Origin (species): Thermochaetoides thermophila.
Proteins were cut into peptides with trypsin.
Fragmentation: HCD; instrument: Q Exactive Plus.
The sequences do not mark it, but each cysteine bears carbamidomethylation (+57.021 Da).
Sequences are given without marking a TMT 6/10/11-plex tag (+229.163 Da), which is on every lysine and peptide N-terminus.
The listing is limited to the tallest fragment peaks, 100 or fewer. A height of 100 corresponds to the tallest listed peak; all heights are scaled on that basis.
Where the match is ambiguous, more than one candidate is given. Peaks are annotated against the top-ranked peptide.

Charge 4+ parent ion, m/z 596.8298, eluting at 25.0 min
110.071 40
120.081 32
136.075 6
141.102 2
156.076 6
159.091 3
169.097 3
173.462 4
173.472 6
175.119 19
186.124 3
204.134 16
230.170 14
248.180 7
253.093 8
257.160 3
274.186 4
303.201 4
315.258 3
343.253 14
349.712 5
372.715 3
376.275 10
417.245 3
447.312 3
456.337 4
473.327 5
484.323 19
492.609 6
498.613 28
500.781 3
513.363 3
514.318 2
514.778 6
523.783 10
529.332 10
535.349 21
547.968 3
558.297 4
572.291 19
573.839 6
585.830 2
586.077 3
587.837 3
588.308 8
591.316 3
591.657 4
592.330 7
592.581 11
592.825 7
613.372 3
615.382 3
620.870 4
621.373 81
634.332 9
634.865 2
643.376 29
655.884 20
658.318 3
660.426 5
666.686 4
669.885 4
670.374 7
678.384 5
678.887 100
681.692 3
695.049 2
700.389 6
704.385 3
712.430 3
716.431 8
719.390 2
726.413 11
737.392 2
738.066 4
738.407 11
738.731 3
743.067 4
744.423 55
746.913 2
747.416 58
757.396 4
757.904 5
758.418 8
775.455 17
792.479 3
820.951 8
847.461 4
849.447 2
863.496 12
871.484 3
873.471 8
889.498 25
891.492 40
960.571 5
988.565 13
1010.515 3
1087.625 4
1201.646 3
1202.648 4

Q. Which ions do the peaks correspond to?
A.
ion	m/z
immonium H	110.071
immonium F	120.081
immonium W	159.091
y1	175.119
whole tag	230.170
internal-HD	253.093
y2-NH3	257.160
y2	274.186
a1	315.258
b1	343.253
y4	484.323
y11^3	498.613
b6^2	514.778
b2	529.332
y7^2	535.349
b10^3	558.297
b7^2	572.291
b11^3	591.316
p-H2O^4	592.330
p-NH3^4	592.581
y5	613.372
a3	615.382
y9^2	621.373
b12^3	634.332
b3	643.376
b9^2	658.318
b13^3	666.686
y10-H2O^2	669.885
y10-NH3^2	670.374
y10^2	678.887
b14^3	704.385
y6	712.430
a4	716.431
b4-H2O	726.413
y11-H2O^2	738.407
b4	744.423
y11^2	747.416
y12^2	820.951
a5	863.496
b5	891.492

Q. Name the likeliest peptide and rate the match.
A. LWNTFHDGDKVEPIVR (0.99)

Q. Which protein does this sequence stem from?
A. NAD(P)H-dependent D-xylose reductase-like protein (CTHT_0056950, G0SCE7, Chaetomium thermophilum), residues 82 to 97.

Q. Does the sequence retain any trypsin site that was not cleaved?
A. 1 missed: after K10.